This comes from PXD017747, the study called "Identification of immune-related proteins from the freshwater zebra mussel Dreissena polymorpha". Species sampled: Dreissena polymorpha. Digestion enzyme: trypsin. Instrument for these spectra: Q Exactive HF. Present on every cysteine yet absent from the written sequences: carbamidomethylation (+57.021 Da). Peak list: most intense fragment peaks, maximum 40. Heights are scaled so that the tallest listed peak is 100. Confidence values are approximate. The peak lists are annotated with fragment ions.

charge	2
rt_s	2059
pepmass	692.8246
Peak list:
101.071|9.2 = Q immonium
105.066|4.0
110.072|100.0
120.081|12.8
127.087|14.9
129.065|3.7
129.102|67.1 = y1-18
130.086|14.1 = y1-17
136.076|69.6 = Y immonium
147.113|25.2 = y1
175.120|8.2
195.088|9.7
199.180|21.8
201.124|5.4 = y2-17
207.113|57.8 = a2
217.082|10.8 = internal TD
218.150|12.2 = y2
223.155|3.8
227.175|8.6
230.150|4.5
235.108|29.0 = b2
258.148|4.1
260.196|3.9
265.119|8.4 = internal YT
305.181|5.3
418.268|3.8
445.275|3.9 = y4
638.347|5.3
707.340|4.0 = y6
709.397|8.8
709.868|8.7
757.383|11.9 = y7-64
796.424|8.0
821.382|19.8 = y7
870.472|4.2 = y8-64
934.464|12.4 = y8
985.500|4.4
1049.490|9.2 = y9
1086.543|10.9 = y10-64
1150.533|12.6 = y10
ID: AYTDINM(ox)DQVAK, almost certain
Modified residues: oxidation on M7 | Chemical formula: C58H93N15O22S | Mass error: +0.4 ppm | Matched intensity: 62% | Bonds covered: 8 of 11 | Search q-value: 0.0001 | Protein: Alpha-2-macroglobulin domain-containing protein (DPMN_187017, A0A9D4DPQ8) | Residues: 82-93 | Residues whose order the peaks leave open: A1-Y2, M7-D8, Q9-V10